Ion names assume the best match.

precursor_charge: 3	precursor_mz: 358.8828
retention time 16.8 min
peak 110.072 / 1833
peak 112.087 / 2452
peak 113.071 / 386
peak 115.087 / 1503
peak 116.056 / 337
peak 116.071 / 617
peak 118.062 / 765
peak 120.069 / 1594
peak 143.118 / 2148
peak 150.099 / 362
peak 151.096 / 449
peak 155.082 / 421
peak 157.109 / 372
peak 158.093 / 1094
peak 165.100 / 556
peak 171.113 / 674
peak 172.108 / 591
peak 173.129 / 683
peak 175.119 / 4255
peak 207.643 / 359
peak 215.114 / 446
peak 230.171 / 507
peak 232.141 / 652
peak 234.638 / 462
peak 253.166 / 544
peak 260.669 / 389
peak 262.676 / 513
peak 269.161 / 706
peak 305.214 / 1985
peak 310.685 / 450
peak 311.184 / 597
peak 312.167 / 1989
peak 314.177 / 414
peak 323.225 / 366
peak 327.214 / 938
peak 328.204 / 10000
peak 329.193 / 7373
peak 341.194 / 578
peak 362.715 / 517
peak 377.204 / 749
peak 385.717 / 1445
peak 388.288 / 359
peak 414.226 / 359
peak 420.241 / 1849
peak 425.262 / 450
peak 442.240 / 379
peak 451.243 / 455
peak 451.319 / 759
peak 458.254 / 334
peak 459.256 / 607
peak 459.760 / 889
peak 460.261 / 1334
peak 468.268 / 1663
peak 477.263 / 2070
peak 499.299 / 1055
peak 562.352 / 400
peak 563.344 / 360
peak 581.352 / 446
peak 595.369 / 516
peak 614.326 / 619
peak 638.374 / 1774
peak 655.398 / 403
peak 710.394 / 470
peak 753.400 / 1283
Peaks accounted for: y1 = 175.119, y2 = 232.141, y3 = 329.193, y3++ = 165.100, y6 = 655.398, y6++ = 328.204, b1 = 420.241, b2 = 477.263, y1-H2O = 157.109, y1-NH3 = 158.093, y2-NH3 = 215.114, y3-H2O = 311.184, y3-NH3 = 312.167, y4-NH3 = 468.268, y4-NH3++ = 234.638, y5-NH3 = 581.352, y6-NH3 = 638.374, b2-H2O = 459.256, a3 = 562.352, int GL-CO = 143.118, int PG = 155.082, int GL = 171.113, int GLR = 327.214, imm R-NH3 = 112.087, intact tag = 305.214
Proposed peptide: (+304.21)-N(+0.98)GLRPGR
How sure: confident
Other possibilities: nothing close
Modified residues: a TMTpro tag on the N-terminus and deamidation on N1
Chemical formula: C39[13C]7H80N14[15N]2O13
Monoisotopic mass: 1073.6266 Da
Bonds covered: 5 of 6
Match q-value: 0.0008
Order not shown by the fragments: L3-R4

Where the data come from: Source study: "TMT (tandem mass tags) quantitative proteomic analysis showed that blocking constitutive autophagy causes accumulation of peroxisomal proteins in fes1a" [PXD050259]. The biological source of the sample is Arabidopsis thaliana. Recorded for this sample: material: seedlings; medium: MS solid medium. enzyme=trypsin. The spectra come from Q Exactive HF, and fragmentation was by HCD.